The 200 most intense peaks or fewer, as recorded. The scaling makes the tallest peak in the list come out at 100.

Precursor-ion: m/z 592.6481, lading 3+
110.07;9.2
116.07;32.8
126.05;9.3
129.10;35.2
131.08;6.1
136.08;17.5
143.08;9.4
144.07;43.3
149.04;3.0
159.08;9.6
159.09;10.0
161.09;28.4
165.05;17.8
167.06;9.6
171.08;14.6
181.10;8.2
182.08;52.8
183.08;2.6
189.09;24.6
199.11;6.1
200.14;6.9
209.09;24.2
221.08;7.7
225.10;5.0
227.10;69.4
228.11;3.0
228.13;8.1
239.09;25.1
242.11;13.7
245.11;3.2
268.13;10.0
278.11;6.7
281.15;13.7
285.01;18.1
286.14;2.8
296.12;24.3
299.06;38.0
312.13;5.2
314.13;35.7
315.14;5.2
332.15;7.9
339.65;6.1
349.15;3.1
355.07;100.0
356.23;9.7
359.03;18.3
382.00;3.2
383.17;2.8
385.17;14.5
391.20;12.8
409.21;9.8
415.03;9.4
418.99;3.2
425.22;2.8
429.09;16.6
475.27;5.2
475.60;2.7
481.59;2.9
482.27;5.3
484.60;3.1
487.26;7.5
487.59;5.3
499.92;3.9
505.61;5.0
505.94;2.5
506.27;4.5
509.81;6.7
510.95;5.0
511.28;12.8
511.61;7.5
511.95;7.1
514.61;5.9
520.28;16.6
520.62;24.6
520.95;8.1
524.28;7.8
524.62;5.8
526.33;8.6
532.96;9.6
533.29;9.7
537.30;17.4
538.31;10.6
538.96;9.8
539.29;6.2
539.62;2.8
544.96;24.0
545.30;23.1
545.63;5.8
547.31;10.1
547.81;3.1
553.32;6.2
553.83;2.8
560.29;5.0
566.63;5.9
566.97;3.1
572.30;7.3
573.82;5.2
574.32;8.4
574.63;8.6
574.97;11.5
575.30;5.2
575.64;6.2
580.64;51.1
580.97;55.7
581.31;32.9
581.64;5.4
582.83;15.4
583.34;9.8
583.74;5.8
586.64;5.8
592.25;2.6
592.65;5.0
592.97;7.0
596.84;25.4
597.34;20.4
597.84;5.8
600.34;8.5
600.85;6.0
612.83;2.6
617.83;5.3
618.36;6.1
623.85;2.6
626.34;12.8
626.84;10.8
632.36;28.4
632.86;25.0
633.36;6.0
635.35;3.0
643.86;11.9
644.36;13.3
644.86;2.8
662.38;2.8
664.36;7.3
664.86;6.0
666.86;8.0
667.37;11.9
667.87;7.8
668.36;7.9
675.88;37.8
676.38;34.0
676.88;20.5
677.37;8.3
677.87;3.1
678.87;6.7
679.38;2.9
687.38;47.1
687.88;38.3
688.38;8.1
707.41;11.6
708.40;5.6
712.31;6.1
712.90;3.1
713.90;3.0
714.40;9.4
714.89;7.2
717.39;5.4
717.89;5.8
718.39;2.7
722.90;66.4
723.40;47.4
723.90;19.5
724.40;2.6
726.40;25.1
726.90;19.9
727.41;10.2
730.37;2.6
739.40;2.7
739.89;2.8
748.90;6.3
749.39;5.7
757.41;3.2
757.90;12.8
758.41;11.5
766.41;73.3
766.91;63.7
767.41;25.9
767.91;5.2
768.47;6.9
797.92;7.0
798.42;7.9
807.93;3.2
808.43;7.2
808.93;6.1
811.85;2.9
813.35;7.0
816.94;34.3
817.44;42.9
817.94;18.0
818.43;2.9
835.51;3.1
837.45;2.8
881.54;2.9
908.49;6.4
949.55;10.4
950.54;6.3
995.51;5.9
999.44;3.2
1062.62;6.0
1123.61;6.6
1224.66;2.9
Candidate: (+42.01)-TTSASSHLNKGIKQVY
ID confidence: 0.99
Could also be: none close
Modified residues: acetylation on the N-terminus
Elemental formula: C77H126N22O26
Calculated mass: 1774.9214 Da
Mass error: +0.6 ppm
Intensity explained: 44%
Bonds covered: 13 of 15
Protein: Glutamine synthetase (GLUL, P15104)
Organism: Homo sapiens
Observed mass: 1774.922 Da
Order not fixed by the main ion series: H7-L8, G11-I12
Fragment matches: 182.08 y1+, 281.15 y2+, 409.21 y3+, 537.30 y4+, 707.41 y6+, 835.51 y7+, 949.55 y8+, 475.27 y8++, 600.34 y10++, 643.86 y11++, 687.38 y12++, 722.90 y13++, 482.27 y13+++, 766.41 y14++, 511.28 y14+++, 816.94 y15++, 544.96 y15+++, 144.07 b1+, 245.11 b2+, 332.15 b3+, 797.92 b15++, 391.20 y3-H2O+, 520.28 y4-NH3+, 635.35 y11-NH3++, 678.87 y12-NH3++, 757.41 y14-H2O++, 757.90 y14-NH3++, 807.93 y15-H2O++, 808.43 y15-NH3++, 227.10 b2-H2O+, 314.13 b3-H2O+, 385.17 b4-H2O+, 739.40 b14-H2O++, 739.89 b14-NH3++, 116.07 a1+, 586.64 p-H2O+++, 592.65 p+++, 312.13 internal-SSH, 356.23 internal-LNK, 383.17 internal-ASSH, 425.22 internal-SSHL, 110.07 imm H, 136.08 imm Y, 183.08 y1+ iso1, 228.11 b2-H2O+ iso1, 315.14 b3-H2O+ iso1, 511.61 y14+++ iso1, 511.95 y14+++ iso2, 538.31 y4+ iso1, 545.30 y15+++ iso1, 545.63 y15+++ iso2, 600.85 y10++ iso1, 644.36 y11++ iso1, 644.86 y11++ iso2, 687.88 y12++ iso1, 688.38 y12++ iso2, 723.40 y13++ iso1, 723.90 y13++ iso2, 724.40 y13++ iso3, 758.41 y14-NH3++ iso1, 766.91 y14++ iso1, 767.41 y14++ iso2, 767.91 y14++ iso3, 798.42 b15++ iso1, 808.93 y15-NH3++ iso1, 817.44 y15++ iso1, 817.94 y15++ iso2

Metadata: The sample is from Homo sapiens. Which fragmentation method? HCD.